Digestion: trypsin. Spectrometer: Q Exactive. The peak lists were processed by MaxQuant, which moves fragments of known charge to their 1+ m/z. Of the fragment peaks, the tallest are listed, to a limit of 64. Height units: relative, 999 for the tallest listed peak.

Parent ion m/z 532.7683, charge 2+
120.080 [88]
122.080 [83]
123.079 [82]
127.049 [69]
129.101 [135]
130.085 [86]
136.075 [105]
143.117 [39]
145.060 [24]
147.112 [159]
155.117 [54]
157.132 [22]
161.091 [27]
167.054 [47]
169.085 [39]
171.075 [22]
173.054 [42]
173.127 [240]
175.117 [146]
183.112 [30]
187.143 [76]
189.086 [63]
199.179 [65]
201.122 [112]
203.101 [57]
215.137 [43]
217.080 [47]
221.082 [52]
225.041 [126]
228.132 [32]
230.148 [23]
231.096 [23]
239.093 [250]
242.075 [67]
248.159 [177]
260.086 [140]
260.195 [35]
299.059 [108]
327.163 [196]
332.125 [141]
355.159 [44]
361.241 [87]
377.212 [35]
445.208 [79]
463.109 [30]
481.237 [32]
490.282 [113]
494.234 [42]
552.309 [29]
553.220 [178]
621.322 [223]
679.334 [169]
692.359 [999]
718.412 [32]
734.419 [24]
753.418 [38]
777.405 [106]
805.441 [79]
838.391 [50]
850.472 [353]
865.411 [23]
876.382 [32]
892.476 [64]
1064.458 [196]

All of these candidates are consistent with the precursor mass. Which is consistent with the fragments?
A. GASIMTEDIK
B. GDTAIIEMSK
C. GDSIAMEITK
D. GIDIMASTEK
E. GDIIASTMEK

Result: C, GDSIAMEITK. Totals of matched b and y ions: 2 for A, 4 for B, 10 for C, 1 for D and 3 for E.

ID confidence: firm
Explained peaks: 692.359: y6, 621.322: y5, 248.159: y2, 147.112: y1, 332.125: internal-AME, 260.086: b3, 129.101: y1-H2O, 490.282: y4, 361.241: y3, 130.085: y1-NH3, 805.441: y7, 445.208: internal-IAME, 242.075: b3-H2O, 892.476: y8, 355.159: b4-H2O, 173.054: b2, 145.060: a2, 230.148: y2-H2O